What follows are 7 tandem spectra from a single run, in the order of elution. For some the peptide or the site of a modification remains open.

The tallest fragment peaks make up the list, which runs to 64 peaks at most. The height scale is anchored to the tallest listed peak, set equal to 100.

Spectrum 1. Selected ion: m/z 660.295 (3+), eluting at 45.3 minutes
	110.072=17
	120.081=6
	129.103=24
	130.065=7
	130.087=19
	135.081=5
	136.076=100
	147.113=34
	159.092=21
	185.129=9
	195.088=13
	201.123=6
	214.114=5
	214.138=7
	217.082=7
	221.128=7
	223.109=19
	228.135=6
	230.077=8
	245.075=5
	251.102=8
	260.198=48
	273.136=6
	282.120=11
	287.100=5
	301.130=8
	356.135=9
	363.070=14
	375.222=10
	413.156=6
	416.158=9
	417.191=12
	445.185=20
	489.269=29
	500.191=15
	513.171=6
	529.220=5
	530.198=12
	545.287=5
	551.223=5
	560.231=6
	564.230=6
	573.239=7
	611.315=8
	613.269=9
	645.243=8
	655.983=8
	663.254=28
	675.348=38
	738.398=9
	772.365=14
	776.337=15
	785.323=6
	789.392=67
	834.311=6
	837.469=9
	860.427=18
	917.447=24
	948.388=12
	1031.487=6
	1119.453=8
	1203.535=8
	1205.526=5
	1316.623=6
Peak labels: y1 = 147.113, y2 = 260.198, y3 = 375.222, y4 = 489.269, y5 = 675.348, y6 = 789.392, y7 = 860.427, y8 = 917.447, y9 = 1031.487, y11 = 1203.535, y12 = 1316.623, b2 = 251.102, b4 = 445.185, b5 = 663.254, b6 = 776.337, b8 = 948.388, b10 = 1119.453, b10^2+ = 560.231, y1-H2O = 129.103, y1-NH3 = 130.087, y6-NH3 = 772.365, b5-H2O = 645.243, b10-H2O^2+ = 551.223, a2 = 223.109, a4 = 417.191, int GH = 195.088, int DN = 230.077, int NW-CO = 273.136, int SGH = 282.120, int GDN = 287.100, int NW = 301.130, int HW(+31.99) = 356.135, int GHW(+31.99) = 413.156, int WND = 416.158, int SGHW(+31.99) = 500.191, int NWND = 530.198, Imm-H = 110.072, Imm-Y = 136.076, Imm-W = 159.092
Likeliest peptide: YSGHW(+31.99)LGDNGANWNDIK 90%
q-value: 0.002 | Source protein: Sucrase-isomaltase, intestinal (si, A0AC58HWA7) | Taxon: Danio rerio

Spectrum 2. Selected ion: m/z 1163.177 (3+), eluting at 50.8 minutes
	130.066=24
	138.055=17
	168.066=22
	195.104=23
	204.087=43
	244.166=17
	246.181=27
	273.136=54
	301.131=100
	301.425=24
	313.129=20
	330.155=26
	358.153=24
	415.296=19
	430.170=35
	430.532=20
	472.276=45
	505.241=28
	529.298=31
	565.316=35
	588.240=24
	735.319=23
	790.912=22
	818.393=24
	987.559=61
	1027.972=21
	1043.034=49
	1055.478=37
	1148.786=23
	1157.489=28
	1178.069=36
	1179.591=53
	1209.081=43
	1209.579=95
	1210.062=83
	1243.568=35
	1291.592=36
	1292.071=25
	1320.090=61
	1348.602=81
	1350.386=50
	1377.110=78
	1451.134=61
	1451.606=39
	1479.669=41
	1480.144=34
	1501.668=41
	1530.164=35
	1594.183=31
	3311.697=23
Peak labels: y2 = 246.181, y4 = 472.276, y11 = 1179.591, y18^2+ = 1055.478, y24^2+ = 1320.090, y25^2+ = 1348.602, y26^2+ = 1377.110, y30^2+ = 1594.183, b2 = 301.131, b3 = 430.170, b5 = 588.240, a2 = 273.136, p-NH3^3+ = 1157.489
Likeliest peptide: NWETGFGGPGSSSNPC(+57.02)SQTYH(+57.02)GPSIHSEPEVK 20%; NWETGFGGPGSSSNPC(+57.02)SQTYHGPSIH(+57.02)SEPEVK 10%
The doubt is over which residue is modified.

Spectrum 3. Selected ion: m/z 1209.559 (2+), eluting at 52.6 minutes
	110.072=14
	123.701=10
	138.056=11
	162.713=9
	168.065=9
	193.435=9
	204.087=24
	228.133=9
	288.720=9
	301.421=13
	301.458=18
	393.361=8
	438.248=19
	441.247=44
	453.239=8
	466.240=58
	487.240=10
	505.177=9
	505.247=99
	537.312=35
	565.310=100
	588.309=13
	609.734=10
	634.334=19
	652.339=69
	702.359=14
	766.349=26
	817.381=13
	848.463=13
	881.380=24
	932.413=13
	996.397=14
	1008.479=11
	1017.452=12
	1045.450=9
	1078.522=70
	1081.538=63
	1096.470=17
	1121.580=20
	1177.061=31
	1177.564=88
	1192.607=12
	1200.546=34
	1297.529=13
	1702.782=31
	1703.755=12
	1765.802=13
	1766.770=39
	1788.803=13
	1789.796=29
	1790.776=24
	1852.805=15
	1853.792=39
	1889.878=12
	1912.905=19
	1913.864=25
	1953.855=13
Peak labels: y5 = 505.247, y7 = 766.349, y8 = 881.380, y9 = 996.397, y12 = 1297.529, y17 = 1853.792, y19^2+ = 1045.450, b2 = 228.133, b4 = 466.240, b5 = 565.310, b6 = 652.339, b8 = 848.463, b9 = 1008.479, b10 = 1121.580, b11 = 1192.607, b16 = 1766.770, b17 = 1913.864, b6-H2O = 634.334, a5 = 537.312, p-H2O^2+ = 1200.546, Imm-H = 110.072
Likeliest peptide: INTHVSPVC(+57.02)LAETN(+0.98)DNFP(+15.99)GGMK 55%; INTHVSPVC(+57.02)LAETN(+0.98)DNFPGGM(+15.99)K 40%
The doubt is over which residue is modified.

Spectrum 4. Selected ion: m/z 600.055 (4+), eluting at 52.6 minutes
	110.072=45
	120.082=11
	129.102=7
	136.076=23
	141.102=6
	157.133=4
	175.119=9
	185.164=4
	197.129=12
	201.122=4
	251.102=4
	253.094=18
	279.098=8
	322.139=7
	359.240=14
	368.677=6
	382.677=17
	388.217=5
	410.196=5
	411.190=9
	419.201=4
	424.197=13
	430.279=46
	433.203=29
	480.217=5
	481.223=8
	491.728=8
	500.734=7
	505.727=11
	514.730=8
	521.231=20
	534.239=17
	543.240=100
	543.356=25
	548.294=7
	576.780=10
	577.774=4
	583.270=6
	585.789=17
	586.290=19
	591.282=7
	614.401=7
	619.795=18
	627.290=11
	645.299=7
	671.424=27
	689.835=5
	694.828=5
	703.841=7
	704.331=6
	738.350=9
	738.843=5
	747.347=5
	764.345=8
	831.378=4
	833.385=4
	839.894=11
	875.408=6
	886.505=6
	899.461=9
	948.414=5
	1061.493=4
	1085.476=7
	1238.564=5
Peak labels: y1 = 175.119, y3 = 359.240, y4 = 430.279, y5 = 543.356, y6 = 614.401, y7 = 671.424, y9 = 886.505, b2 = 279.098, b7^2+ = 433.203, b7-H2O^2+ = 424.197, b13-H2O^2+ = 747.347, a2 = 251.102, Imm-H = 110.072, Imm-Y = 136.076
Likeliest peptide: YDLAAH(+57.02)HSELMSVSQGAIAALR 15%; YDLAAHH(+57.02)SELMSVSQGAIAALR 15%
The doubt is over which residue is modified.

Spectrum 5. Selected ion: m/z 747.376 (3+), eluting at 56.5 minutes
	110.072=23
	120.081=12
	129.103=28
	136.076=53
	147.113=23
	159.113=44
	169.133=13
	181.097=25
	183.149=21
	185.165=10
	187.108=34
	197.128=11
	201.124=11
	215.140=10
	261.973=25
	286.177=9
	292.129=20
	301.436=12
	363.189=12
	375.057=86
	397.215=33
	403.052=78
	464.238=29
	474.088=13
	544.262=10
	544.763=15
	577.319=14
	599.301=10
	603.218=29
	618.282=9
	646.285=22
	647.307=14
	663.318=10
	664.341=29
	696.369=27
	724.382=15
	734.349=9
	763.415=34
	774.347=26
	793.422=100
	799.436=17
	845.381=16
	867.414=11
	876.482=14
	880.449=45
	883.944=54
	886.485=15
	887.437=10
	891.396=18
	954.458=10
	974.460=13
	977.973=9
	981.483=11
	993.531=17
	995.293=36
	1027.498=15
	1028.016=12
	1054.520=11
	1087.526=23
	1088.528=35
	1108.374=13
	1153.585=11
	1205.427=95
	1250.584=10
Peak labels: y1 = 147.113, y3 = 363.189, y4 = 464.238, y5 = 577.319, y6 = 724.382, y8 = 981.483, y11 = 1250.584, b6 = 664.341, b7 = 763.415, b8 = 876.482, y1-H2O = 129.103, b6-NH3 = 647.307, b16-NH3^2+ = 880.449, b18-NH3^2+ = 974.460, Imm-H = 110.072, Imm-F = 120.081
Likeliest peptide: LGEHNIVINEGT(-18.01)EQFITSEK 45%; LGEHNIVINE(-18.01)GTEQFITSEK 40%
The doubt is over which residue is modified.

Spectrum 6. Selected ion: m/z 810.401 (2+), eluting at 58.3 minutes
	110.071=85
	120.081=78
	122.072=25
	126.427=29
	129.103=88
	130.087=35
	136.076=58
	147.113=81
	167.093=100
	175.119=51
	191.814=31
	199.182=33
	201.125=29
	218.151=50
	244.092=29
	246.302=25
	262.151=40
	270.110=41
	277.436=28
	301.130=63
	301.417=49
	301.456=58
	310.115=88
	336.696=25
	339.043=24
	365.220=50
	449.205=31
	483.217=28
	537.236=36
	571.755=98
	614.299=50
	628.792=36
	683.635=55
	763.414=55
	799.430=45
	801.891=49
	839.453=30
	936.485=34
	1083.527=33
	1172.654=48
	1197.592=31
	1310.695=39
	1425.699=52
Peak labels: y1 = 147.113, y2 = 218.151, y3 = 365.220, y7 = 799.430, y8 = 936.485, y10 = 1197.592, y11 = 1310.695, y12 = 1425.699, b2 = 310.115, b4 = 537.236, b9^2+ = 571.755, y1-H2O = 129.103, y1-NH3 = 130.087, y2-NH3 = 201.125, a1 = 167.093, p-NH3^2+ = 801.891, Imm-H = 110.071, Imm-F = 120.081, Imm-Y = 136.076
Likeliest peptide: H(+57.02)DLNFHTYGLFAK 65%; (+57.02)-HDLNFHTYGLFAK 20%; HD(+57.02)LNFHTYGLFAK 10%
The doubt is over which residue is modified.
Source protein: Sucrase-isomaltase, intestinal (si, A0AC58HWA7) | Taxon: Danio rerio

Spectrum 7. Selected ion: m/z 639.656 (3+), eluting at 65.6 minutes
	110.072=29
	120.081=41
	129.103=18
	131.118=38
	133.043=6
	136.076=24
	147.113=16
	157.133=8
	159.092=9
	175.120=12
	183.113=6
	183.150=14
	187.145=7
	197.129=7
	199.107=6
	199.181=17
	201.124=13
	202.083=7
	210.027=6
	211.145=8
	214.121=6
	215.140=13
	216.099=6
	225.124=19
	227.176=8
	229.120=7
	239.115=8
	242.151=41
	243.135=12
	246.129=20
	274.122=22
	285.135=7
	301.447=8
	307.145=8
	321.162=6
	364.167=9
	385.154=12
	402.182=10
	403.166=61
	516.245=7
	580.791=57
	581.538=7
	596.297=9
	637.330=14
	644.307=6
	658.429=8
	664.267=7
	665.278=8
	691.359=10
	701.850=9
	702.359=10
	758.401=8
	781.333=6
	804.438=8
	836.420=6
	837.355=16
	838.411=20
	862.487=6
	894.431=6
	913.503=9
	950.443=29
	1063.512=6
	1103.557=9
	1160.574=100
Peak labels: y1 = 147.113, y2 = 307.145, y6 = 837.355, y7 = 950.443, y8 = 1063.512, y9 = 1160.574, y9^2+ = 580.791, y10^2+ = 637.330, y11^2+ = 701.850, y12^2+ = 758.401, y13^2+ = 838.411, b2 = 242.151, b3 = 402.182, b5 = 644.307, y1-H2O = 129.103, b2-NH3 = 225.124, b3-NH3 = 385.154, int C(+57.02)LE = 403.166, Imm-C(cam) = 133.043
Likeliest peptide: LQC(+57.02)LEIPILSDRD(+57.02)C(+57.02)K 35%; LQC(+57.02)LEIPILSD(+57.02)RDC(+57.02)K 35%
The doubt is over which residue is modified.

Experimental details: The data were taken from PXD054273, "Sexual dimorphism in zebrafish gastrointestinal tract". Sample organism: Danio rerio. Sample details: material: gastrointestinal tract. Digested with trypsin. Spectra were acquired by HCD fragmentation; the instrument was Q Exactive HF.